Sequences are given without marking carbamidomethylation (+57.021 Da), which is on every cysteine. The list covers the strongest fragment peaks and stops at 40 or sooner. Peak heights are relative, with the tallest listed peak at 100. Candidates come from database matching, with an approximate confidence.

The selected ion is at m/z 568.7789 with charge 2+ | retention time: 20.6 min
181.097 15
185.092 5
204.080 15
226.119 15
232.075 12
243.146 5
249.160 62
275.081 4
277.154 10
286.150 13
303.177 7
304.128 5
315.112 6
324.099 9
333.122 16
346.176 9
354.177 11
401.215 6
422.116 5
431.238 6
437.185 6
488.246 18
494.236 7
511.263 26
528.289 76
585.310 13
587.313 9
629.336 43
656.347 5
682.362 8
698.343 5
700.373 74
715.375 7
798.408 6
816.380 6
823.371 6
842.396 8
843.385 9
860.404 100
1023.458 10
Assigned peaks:
  204.08 internal CA-CO
  226.12 internal PQ
  232.08 internal CA
  249.16 a2
  277.15 b2
  286.15 y2-NH3
  303.18 y2
  315.11 internal CAT-H2O
  324.10 internal YC
  333.12 internal CAT
  354.18 internal PQQ
  431.24 y3
  437.19 b3
  511.26 y4-NH3
  528.29 y4
  629.34 y5
  682.36 y6-H2O
  700.37 y6
  842.40 y7-H2O
  843.39 y7-NH3
  860.40 y7
  1023.46 y8
Peptide call: LYCATPQQR
Probability: 99%
PTMs: only the fixed ones | Formula: C48H77N15O15S | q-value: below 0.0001 | Protein: Nucleolar GTP-binding protein 1 (LMXM_32_1870, E9B423) | Measured neutral mass: 1135.543 Da | Residues whose order the peaks leave open: Q8-R9

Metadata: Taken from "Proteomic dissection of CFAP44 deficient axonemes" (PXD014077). The material is from Leishmania mexicana MHOM/GT/2001/U1103. Experimental condition: strain: MHOM/GT/2001/U1103 Cas9 T7; material: flagellar skeletons (axonemes) of promastigotes; genotype: parental (Cas9 T7); extract: detergent- and salt-insoluble flagellar skeleton fraction. The digestion used trypsin. The instrument in this experiment was Q Exactive; ions were fragmented by HCD.